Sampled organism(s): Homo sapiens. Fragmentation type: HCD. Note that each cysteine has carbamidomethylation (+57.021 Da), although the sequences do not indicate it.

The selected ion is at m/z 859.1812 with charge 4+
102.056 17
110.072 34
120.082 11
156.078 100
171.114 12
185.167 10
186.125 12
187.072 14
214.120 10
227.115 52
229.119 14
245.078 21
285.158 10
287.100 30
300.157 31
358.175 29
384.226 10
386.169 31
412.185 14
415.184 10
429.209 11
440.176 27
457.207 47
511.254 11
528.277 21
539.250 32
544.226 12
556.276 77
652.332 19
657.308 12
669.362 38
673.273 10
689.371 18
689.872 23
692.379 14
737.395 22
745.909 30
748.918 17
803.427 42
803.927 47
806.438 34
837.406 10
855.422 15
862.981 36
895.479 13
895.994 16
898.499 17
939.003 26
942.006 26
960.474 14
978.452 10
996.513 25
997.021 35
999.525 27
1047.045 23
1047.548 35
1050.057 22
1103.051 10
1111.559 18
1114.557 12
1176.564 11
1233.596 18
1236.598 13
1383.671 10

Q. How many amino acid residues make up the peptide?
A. It contains 33 residues.

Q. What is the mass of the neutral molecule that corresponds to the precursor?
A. Computed: 3432.696 Da. Method: (m/z − 1.00728) × 4.

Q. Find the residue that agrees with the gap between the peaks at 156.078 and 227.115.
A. The gap comes to 71.037. The residue that fits is alanine (A), residue mass 71.037.

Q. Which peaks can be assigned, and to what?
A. 156.078 = y1 | 227.115 = y2 | 737.395 = y7 | 689.371 = y13²⁺ | 745.909 = y14²⁺ | 803.427 = y15²⁺ | 895.479 = y17²⁺ | 939.003 = y18²⁺ | 996.513 = y19²⁺ | 1047.045 = y20²⁺ | 1111.559 = y21²⁺ | 1233.596 = y23²⁺ | 287.100 = b3 | 386.169 = b4 | 457.207 = b5 | 556.276 = b6 | 669.362 = b7 | 855.422 = b9 | 1103.051 = y21-NH3²⁺ | 440.176 = b5-NH3 | 539.250 = b6-NH3 | 652.332 = b7-NH3 | 837.406 = b9-H2O | 358.175 = a4 | 429.209 = a5 | 528.277 = a6 | 171.114 = internal-VA | 186.125 = internal-NV-CO | 187.072 = internal-GE | 214.120 = internal-NV | 229.119 = internal-ID | 245.078 = internal-DE | 285.158 = internal-NVA | 300.157 = internal-IGE | 384.226 = internal-NVAV | 415.184 = internal-GEID | 102.056 = immonium E | 110.072 = immonium H | 689.872 = y13²⁺ 13C | 803.927 = y15²⁺ 13C | 997.021 = y19²⁺ 13C | 1047.548 = y20²⁺ 13C

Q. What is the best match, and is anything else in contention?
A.
1. GDNVAVIGEIDEETDSALDLGNIRAEPLNSVAH (99%)